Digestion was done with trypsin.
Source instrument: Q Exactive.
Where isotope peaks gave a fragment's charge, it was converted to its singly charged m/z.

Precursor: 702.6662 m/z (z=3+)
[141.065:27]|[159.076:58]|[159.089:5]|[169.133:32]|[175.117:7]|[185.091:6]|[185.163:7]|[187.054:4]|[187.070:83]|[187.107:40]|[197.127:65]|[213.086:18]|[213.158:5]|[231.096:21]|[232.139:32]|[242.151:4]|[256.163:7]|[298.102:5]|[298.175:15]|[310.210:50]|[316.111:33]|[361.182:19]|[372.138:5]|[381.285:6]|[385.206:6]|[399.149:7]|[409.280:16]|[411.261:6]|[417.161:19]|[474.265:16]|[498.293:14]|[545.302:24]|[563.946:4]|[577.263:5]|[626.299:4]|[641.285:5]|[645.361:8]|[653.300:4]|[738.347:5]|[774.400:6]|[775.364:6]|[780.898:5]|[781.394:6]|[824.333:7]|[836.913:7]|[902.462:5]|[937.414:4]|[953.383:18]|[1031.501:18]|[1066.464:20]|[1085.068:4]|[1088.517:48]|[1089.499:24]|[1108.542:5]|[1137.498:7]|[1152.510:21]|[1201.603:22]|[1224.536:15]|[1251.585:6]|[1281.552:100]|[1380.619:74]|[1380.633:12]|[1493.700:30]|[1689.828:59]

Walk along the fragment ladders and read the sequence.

The uncharged mass of the precursor at m/z 702.6662 (3+) is 2104.977 Da.

From a start of water plus a proton (19.018), the y ions read from the C-terminal end:
y1 175.117: +156.099 = R
y2 232.139: +57.022 = G
y3 361.182: +129.043 = E
y4 474.265: +113.083 = L/I
y5 545.302: +71.037 = A
y6 953.383: +408.081 = C(+305.07)
y7 1066.464: +113.081 = L/I
y8 1137.498: +71.034 = A
y9 1224.536: +87.038 = S
y10 1281.552: +57.016 = G
y11 1380.619: +99.067 = V
y12 1493.700: +113.081 = L/I
y14 1689.828: +196.128 = a gap that could be P + V
Remainder from the last y ion to MH+: 416.16 = a stretch that the mass alone does not identify

The b ladder begins at 1.007 (a proton) and is read from the N-terminus:
b? 187.070: +186.063 = a gap that could be W, or A + D, or E + G
b? 316.111: +129.041 = E
b? 417.161: +101.050 = T

These steps get as far as [186.063 Da]ET[196.128 Da]LVGSALC[+305.0682]ALEGR, leaving the gaps open. I and L are not distinguished.

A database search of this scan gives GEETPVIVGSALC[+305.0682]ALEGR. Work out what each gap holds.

186.063: GE, 186.064 by calculation
196.128: PV, 196.121 by calculation
Total: 2104.977 Da calculated, 2104.977 Da from the precursor.

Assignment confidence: 90%
Annotation: a2+ 159.076; PV-CO internal 169.133; y1+ 175.117; VI-CO internal 185.163; b2+ 187.070; PV internal 197.127; ET-H2O internal 213.086; VI internal 213.158; ET internal 231.096; y2+ 232.139; b3-H2O+ 298.102; TPV internal 298.175; PVI internal 310.210; b3+ 316.111; y3+ 361.182; b4-H2O+ 399.149; PVIV internal 409.280; TPVI internal 411.261; b4+ 417.161; y4+ 474.265; y5+ 545.302; y10++ 641.285; y12-H2O++ 738.347; y14-NH3++ 836.913; y6+ 953.383; y7+ 1066.464; y8+ 1137.498; y9+ 1224.536; y10+ 1281.552; y11+ 1380.619; y12+ 1493.700; y14+ 1689.828